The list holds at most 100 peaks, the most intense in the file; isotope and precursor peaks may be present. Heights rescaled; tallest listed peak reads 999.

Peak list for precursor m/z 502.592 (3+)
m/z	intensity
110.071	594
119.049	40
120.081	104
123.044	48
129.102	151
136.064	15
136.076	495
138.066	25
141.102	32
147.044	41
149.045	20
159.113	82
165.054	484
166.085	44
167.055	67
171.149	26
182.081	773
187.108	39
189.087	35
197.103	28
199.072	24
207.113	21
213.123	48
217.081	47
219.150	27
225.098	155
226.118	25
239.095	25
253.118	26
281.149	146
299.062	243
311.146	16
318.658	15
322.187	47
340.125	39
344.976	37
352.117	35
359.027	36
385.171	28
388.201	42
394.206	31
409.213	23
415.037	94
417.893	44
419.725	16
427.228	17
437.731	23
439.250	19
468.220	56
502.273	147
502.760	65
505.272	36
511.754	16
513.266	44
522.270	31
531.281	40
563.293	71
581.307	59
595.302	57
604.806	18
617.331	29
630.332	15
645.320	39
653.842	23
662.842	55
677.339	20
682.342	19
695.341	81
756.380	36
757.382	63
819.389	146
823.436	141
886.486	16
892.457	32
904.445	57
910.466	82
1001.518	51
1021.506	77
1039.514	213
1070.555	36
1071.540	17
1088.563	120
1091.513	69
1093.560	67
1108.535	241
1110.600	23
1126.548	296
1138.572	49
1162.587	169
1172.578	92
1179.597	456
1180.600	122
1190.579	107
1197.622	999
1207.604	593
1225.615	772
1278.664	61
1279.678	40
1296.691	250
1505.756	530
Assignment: HSDKINKSESVVY
Match probability: 99%
Elemental formula: C65H104N18O23
Calculated mass: 1504.7522 Da
Intensity explained: 60%
Protein match: Myelin protein zero-like protein 1 (MPZL1, O95297)
Taxon: Homo sapiens
Order not fixed by the main ion series: H1-S2
Peak labels:
182.081	y1
281.149	y2
225.098	b2
340.125	b3
468.220	b4
581.307	b5
695.341	b6
823.436	b7
910.466	b8
1039.514	b9
1126.548	b10
1225.615	b11
662.842	b12++
563.293	b5-H2O
677.339	b6-H2O
892.457	b8-H2O
1021.506	b9-H2O
511.754	b9-NH3++
1108.535	b10-H2O
1207.604	b11-H2O
653.842	b12-H2O++
197.103	a2
1197.622	a11
1505.756	parent
159.113	int. SV-CO
187.108	int. SV
189.087	int. SE-CO
199.072	int. SE-H2O
217.081	int. SE
110.071	imm. H
136.076	imm. Y

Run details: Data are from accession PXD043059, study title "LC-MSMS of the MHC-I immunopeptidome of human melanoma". The biological source of the sample is Homo sapiens. Experimental condition: extract: MHC class I immunoprecipitated peptides. Enzyme field: none; sample not digested. The instrument used was orbitrap.